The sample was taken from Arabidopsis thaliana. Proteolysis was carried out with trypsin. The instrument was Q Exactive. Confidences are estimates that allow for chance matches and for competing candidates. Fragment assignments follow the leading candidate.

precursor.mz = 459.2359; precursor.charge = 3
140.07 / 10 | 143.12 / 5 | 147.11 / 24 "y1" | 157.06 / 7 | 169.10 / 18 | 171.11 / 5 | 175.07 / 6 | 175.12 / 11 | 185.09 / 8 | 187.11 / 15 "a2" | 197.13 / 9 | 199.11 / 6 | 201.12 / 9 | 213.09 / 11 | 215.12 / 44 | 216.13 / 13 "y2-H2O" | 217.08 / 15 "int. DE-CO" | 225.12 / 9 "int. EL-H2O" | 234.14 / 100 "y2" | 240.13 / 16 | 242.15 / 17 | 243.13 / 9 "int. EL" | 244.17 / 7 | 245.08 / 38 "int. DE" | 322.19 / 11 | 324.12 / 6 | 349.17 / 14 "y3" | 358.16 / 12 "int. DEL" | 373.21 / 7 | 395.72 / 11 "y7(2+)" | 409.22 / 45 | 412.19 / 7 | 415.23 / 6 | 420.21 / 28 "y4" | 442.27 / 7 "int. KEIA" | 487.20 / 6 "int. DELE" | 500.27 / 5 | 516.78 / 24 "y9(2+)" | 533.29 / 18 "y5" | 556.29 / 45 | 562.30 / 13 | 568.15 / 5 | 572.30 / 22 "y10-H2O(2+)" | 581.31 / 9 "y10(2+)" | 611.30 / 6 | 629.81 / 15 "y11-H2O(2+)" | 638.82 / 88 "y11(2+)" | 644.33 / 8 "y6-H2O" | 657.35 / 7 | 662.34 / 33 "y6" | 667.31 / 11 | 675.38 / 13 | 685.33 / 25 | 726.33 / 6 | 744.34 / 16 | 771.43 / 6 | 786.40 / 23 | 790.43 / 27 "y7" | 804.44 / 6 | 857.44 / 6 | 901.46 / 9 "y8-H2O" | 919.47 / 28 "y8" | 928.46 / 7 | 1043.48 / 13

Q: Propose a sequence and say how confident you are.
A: VDELEKEIADSK
Posterior probability: 99%